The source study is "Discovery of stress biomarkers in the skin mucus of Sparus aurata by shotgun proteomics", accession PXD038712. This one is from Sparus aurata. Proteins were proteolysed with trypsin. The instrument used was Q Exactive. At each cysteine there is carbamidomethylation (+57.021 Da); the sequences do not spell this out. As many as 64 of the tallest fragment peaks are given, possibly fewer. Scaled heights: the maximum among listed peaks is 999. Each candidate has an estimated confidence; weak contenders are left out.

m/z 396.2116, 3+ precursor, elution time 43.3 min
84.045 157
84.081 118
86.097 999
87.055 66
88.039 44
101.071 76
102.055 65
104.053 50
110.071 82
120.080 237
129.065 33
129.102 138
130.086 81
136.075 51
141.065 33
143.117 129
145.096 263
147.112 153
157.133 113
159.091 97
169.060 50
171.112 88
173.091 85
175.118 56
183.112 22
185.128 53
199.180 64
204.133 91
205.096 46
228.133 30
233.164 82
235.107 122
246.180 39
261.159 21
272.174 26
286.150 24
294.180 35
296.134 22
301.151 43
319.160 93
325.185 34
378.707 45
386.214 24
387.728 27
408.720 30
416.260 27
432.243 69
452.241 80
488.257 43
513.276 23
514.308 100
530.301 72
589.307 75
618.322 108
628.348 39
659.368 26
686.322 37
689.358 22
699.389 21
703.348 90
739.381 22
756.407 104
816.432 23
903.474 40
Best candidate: EGALLNTGHFK, almost certain, 99%
Mods: none
Elemental formula: C53H83N15O16
Monoisotopic mass: 1185.6142 Da
Bond coverage: 6 of 10
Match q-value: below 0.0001
Protein's organism: Sparus aurata
Measured neutral mass: 1185.613 Da
Fragment annotation:
imm. E-H2O 84.05
imm. K-NH3 84.08
imm. L/I 86.10
imm. N 87.06
a1 102.06
imm. H 110.07
imm. F 120.08
y1-H2O 129.10
y1-NH3 130.09
y1 147.11
b2-H2O 169.06
y5-H2O++ 286.15
y2 294.18
int(TGH) 296.13
y7++ 408.72
y4 488.26
y5 589.31
y6-NH3 686.32
y6 703.35
y7 816.43